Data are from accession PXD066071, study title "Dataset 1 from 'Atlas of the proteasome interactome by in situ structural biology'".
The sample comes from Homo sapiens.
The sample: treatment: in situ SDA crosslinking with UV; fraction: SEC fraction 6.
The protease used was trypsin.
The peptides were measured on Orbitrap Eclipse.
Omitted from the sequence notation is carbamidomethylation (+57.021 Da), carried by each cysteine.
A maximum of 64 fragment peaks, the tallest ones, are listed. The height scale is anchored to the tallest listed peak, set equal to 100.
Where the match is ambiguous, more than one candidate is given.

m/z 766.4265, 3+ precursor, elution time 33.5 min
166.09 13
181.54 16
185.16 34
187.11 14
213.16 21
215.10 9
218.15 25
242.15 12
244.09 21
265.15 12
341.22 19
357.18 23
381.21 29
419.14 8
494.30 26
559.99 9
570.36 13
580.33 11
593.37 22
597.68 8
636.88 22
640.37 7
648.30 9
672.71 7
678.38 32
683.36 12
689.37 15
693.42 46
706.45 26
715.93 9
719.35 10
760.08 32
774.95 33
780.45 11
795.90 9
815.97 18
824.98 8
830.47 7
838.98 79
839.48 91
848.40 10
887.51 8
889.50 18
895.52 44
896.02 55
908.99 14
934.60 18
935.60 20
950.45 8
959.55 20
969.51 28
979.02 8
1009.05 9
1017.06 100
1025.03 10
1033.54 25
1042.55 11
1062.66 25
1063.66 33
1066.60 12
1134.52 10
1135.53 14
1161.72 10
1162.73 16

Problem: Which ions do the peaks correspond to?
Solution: 166.09 is y1 +F | 265.15 is y2 +V | 570.36 is b6 | 580.33 is b11 2+ | 636.88 is b12 2+ +I | 693.42 is b13 2+ +I | 774.95 is b14 2+ +Y | 838.98 is b15 2+ +Q | 895.52 is b16 2+ +L | 959.55 is b17 2+ +Q | 1017.06 is b18 2+ +D | 1066.60 is b19 2+ +V | 830.47 is b15-NH3 2+ | 357.18 is int LQD | 839.48 is b15 2+ isotope | 896.02 is b16 2+ isotope

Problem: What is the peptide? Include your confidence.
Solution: VATGKLPINHQIIYQLQDVF
Conf.: very strong
Close rivals: n/a

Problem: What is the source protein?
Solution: 26S proteasome non-ATPase regulatory subunit 7 (PSMD7, P51665), residues 215 to 234.